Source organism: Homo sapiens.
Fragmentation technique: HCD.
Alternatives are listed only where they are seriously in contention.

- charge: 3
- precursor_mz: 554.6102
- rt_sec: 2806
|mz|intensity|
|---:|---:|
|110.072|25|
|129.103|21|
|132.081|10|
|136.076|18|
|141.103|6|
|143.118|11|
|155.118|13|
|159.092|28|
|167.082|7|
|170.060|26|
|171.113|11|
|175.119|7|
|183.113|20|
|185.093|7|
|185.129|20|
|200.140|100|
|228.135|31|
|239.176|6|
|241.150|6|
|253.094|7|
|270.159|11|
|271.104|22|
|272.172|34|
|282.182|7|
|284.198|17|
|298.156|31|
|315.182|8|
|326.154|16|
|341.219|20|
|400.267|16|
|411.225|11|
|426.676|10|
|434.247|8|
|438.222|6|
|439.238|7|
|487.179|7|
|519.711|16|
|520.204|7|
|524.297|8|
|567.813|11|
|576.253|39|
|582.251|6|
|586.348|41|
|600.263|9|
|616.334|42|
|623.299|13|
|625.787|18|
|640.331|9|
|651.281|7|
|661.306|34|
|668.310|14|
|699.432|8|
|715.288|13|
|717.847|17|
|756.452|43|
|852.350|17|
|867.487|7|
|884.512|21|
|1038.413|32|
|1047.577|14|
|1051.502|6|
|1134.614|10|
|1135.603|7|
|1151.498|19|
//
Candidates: {"NLIAVLGEHDLSEHD": "99%"}
Modified residues: none | Theoretical neutral mass: 1660.8057 Da | Matched intensity: 45% | Bond coverage: 10 of 14 | Precursor neutral mass: 1660.809 Da | Order not shown by the fragments: N1-L2, G7-E8, S12-E13, H14-D15
Fragment ions:
  110.072 H immonium
  143.118 AV-CO internal
  171.113 AV internal
  185.129 IA internal
  200.140 a2
  228.135 b2
  253.094 y2-H2O
  271.104 y2
  284.198 IAV internal
  341.219 b3
  426.676 y7++
  487.179 y4
  519.711 y9++
  576.253 y10++
  582.251 y5-H2O
  600.263 y5
  625.787 y11++
  661.306 y12++
  715.288 y6
  717.847 y13++
  852.350 y7
  1038.413 y9
  1151.498 y10